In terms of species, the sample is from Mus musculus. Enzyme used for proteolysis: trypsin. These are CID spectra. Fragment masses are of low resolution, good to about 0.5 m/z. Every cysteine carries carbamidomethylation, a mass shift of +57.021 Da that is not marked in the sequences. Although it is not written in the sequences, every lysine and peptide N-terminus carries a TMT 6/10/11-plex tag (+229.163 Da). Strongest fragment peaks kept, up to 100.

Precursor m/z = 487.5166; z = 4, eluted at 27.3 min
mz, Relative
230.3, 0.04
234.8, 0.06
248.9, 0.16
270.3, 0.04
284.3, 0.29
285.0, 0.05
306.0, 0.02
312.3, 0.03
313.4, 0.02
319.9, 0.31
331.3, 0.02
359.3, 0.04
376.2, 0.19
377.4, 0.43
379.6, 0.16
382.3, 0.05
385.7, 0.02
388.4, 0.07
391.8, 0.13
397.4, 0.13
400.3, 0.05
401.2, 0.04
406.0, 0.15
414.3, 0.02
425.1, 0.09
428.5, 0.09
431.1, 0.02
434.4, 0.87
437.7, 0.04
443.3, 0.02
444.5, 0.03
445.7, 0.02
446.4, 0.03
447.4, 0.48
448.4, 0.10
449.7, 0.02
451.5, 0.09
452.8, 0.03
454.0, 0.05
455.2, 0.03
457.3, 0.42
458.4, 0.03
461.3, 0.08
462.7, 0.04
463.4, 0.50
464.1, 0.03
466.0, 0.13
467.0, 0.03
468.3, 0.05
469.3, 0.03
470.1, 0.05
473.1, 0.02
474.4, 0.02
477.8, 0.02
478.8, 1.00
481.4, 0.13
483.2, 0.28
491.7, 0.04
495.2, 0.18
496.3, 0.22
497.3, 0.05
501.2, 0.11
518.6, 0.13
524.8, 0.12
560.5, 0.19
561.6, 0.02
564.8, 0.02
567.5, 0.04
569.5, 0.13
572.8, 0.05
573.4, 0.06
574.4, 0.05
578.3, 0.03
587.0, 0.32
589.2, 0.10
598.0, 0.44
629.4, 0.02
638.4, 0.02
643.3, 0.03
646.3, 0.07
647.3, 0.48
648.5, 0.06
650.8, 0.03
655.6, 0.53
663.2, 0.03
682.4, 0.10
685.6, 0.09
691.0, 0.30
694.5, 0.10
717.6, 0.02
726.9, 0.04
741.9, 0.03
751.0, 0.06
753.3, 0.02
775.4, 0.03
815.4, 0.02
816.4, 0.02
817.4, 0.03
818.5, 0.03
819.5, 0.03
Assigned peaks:
mz,ion
248.9,b2(2+)
284.3,b3(2+)
319.9,b4(2+)
376.2,y1
377.4,b5(2+)
391.8,b9(3+)
406.0,b6(2+)
434.4,b10(3+)
447.4,y2
448.4,y2 M+1
463.4,b11(3+)
483.2,prec-H2O(4+)
496.3,b2
497.3,b2 M+1
501.2,b12(3+)
518.6,b8(2+)
560.5,y3
561.6,y3 M+1
567.5,b3
569.5,y8(2+)
587.0,b9(2+)
598.0,y9(2+)
638.4,b4
647.3,y4
648.5,y4 M+1
655.6,y10(2+)
691.0,y11(2+)
694.5,b11(2+)
753.3,b5
Possible sequences:
* EHAADGPQHQSLAK | 99%
Modified residues: only the fixed ones
Precursor mass error: -0.1 ppm
Intensity explained: 59%
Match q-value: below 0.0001
Species: Mus musculus
Measured neutral mass: 1946.037 Da
Order not shown by the fragments: E1-H2, P7-Q8